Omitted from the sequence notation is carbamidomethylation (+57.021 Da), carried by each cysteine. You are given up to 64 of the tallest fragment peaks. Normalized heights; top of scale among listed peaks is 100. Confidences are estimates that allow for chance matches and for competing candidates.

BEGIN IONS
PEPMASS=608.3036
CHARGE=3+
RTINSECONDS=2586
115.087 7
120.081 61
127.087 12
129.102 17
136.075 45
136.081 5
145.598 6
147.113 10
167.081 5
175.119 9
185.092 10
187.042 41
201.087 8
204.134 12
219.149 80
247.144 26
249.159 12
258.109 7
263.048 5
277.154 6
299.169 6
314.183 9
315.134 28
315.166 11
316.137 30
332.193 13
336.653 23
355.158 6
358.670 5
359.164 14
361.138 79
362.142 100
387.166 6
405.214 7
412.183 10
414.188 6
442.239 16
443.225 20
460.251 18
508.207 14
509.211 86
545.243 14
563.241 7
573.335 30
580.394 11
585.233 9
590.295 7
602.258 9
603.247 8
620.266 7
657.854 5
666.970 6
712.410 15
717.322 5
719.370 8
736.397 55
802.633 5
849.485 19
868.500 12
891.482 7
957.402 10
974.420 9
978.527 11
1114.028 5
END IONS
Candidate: PSYTNGPQEIYIQQGK (0.99)
Modifications: none | Protein: Glycinin G1 (GY1, P04776) | Residues: 82-97 | Protein's organism: Glycine max | Observed mass: 1821.889 Da
Fragment matches: 129.10 y1-H2O; 136.08 Imm-Y; 147.11 y1; 167.08 b2-H2O; 185.09 b2; 204.13 y2; 314.18 y3-H2O; 315.17 y3-NH3; 332.19 y3; 355.16 internal PQE; 405.21 internal YIQ; 412.18 internal GPQE; 442.24 y4-H2O; 443.23 y4-NH3; 460.25 y4; 563.24 b5; 573.34 y5; 602.26 b6-H2O; 603.25 b6-NH3; 620.27 b6; 717.32 b7; 719.37 y6-NH3; 736.40 y6; 849.49 y7; 957.40 b9-NH3; 974.42 b9; 978.53 y8

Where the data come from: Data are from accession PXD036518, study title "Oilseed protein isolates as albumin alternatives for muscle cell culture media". The sample: organism: Glycine max; material: soybean protein isolate; extract: alkaline extraction, acid precipitation, soluble at pH 7.2, ultrafiltration 3 kDa. The digest was prepared with trypsin. Setup: Orbitrap Exploris 480, HCD.